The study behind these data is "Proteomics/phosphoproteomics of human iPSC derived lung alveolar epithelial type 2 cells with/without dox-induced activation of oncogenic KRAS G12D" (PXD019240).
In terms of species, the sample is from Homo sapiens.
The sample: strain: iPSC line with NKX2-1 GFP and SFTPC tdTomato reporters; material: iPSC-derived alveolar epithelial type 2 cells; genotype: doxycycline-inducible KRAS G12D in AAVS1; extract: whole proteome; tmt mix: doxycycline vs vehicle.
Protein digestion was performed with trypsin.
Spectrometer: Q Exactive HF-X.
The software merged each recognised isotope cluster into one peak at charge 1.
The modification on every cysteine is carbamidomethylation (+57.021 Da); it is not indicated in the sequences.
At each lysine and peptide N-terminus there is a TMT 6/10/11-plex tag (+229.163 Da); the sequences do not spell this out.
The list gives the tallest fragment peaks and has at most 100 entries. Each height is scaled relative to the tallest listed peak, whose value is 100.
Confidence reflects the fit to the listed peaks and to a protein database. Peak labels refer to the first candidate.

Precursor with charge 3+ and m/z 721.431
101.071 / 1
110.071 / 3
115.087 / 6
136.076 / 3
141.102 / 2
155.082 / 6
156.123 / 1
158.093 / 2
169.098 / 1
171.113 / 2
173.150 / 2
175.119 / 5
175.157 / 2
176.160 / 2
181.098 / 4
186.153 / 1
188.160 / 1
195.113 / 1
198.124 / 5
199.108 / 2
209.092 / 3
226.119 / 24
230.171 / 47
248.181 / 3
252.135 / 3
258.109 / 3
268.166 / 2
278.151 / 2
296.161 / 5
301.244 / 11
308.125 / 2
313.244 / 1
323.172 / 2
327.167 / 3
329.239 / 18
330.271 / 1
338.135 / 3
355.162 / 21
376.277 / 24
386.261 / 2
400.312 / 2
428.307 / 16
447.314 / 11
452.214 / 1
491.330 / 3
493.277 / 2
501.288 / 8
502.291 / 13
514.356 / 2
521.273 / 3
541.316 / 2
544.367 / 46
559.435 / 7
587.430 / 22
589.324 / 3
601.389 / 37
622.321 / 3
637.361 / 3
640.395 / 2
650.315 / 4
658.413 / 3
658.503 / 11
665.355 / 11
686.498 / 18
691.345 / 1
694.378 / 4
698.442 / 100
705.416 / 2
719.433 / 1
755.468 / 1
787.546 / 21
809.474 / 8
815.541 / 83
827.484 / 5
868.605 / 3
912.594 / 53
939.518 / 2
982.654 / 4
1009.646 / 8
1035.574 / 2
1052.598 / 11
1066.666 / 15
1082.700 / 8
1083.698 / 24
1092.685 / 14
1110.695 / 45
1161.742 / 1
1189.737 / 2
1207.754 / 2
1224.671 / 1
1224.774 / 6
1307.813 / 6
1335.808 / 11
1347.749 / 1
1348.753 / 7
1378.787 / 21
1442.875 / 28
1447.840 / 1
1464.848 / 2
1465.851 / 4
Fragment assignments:
- y1, 376.277
- y2, 447.314
- y3, 544.367
- y4, 601.389
- y5, 698.442
- y6, 827.484
- y8, 1052.598
- y11, 1347.749
- b1, 587.430
- b2, 686.498
- b3, 815.541
- b4, 912.594
- b5, 1009.646
- b6, 1110.695
- b7, 1207.754
- b8, 1335.808
- b9, 1464.848
- y6-18, 809.474
- y8-17, 1035.574
- b6-18, 1092.685
- b7-18, 1189.737
- a1, 559.435
- a2, 658.503
- a3, 787.546
- a6, 1082.700
- a8, 1307.813
- PA-28 internal, 141.102
- PG internal, 155.082
- PA internal, 169.098
- PT-28 internal, 171.113
- PT-18 internal, 181.098
- PP internal, 195.113
- PQ-28 internal, 198.124
- PT internal, 199.108
- PQ internal, 226.119
- PGP internal, 252.135
- QE internal, 258.109
- PPT-18 internal, 278.151
- PPT internal, 296.161
- PGPA internal, 323.172
- TPQ internal, 327.167
- PQE internal, 355.162
- PQEP internal, 452.214
- PPTPQ internal, 521.273
- PPTPQE internal, 650.315
- imm. Q, 101.071
- intact tag, 230.171
Potential peptides:
1. KVEPPTPQEPGPAK | 99%
Modifications: only the fixed ones; Elemental formula: C90[13C]12H167N20[15N]3O27; Calculated mass: 2161.2715 Da; Cleavages seen: 13 of 13; From protein: Myosin phosphatase Rho-interacting protein (MPRIP, Q6WCQ1); Precursor neutral mass: 2161.271 Da; Stretches of unproven order: none